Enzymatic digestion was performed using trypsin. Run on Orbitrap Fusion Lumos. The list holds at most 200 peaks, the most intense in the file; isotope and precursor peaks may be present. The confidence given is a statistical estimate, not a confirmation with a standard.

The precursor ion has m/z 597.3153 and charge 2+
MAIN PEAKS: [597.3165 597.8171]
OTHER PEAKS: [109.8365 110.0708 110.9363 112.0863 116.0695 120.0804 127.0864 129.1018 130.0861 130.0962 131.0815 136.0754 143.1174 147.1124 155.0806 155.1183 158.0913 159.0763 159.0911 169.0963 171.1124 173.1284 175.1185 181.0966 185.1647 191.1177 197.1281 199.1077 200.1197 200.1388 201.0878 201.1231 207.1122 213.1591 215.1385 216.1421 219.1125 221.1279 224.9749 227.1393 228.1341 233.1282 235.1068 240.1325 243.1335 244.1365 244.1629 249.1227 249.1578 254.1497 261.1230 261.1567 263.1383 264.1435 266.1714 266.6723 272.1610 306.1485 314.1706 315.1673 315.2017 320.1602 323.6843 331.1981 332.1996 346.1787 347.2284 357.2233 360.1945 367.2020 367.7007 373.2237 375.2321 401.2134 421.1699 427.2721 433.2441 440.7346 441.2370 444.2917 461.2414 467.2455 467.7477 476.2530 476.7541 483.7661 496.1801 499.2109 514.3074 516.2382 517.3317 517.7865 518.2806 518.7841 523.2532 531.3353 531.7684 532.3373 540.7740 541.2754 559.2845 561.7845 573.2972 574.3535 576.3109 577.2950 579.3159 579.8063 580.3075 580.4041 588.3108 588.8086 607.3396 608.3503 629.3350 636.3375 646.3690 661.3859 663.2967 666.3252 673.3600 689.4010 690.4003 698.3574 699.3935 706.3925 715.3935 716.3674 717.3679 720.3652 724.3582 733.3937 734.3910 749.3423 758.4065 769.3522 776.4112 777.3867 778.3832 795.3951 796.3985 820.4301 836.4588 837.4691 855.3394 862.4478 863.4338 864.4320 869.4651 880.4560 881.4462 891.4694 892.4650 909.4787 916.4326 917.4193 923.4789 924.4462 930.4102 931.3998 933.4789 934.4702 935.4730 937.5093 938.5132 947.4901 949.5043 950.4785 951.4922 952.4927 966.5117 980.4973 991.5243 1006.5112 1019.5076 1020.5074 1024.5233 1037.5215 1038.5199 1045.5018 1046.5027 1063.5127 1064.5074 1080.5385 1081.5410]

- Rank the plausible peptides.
  LEAFSDSLRR
Estimated confidence: confident

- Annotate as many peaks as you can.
  175.1185 (y1) | 531.3353 (y4) | 323.6843 (y5²⁺) | 733.3937 (y6) | 367.2020 (y6²⁺) | 880.4560 (y7) | 440.7346 (y7²⁺) | 951.4922 (y8) | 476.2530 (y8²⁺) | 1080.5385 (y9) | 540.7740 (y9²⁺) | 243.1335 (b2) | 314.1706 (b3) | 461.2414 (b4) | 663.2967 (b6) | 1019.5076 (b9) | 158.0913 (y1-NH3) | 427.2721 (y3-NH3) | 514.3074 (y4-NH3) | 629.3350 (y5-NH3) | 315.1673 (y5-NH3²⁺) | 716.3674 (y6-NH3) | 862.4478 (y7-H2O) | 863.4338 (y7-NH3) | 934.4702 (y8-NH3) | 467.2455 (y8-H2O²⁺) | 1063.5127 (y9-NH3) | 531.7684 (y9-H2O²⁺) | 215.1385 (a2) | 433.2441 (a4) | 991.5243 (a9) | 588.3108 (prec-H2O²⁺) | 597.3165 (prec²⁺) | 173.1284 (int(SL-CO)) | 191.1177 (int(AF-CO)) | 201.0878 (int(EA)) | 201.1231 (int(SL)) | 207.1122 (int(FS-CO)) | 219.1125 (int(AF)) | 235.1068 (int(FS)) | 357.2233 (int(SLR)) | 421.1699 (int(AFSD)) | 112.0863 (imm. R-NH3) | 120.0804 (imm. F) | 216.1421 (a2+i) | 244.1365 (b2+i) | 367.7007 (y6²⁺+i) | 441.2370 (y7²⁺+i) | 467.7477 (y8-H2O²⁺+i) | 476.7541 (y8²⁺+i) | 532.3373 (y4+i) | 541.2754 (y9²⁺+i) | 588.8086 (prec-H2O²⁺+i) | 597.8171 (prec²⁺+i) | 717.3679 (y6-NH3+i) | 734.3910 (y6+i) | 864.4320 (y7-NH3+i) | 935.4730 (y8-NH3+i) | 952.4927 (y8+i) | 1020.5074 (b9+i) | 1064.5074 (y9-NH3+i) | 1081.5410 (y9+i)

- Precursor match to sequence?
  m/z (calc) = 597.3173; error = -3.3 ppm.

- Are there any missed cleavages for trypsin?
  n = 1; after R9.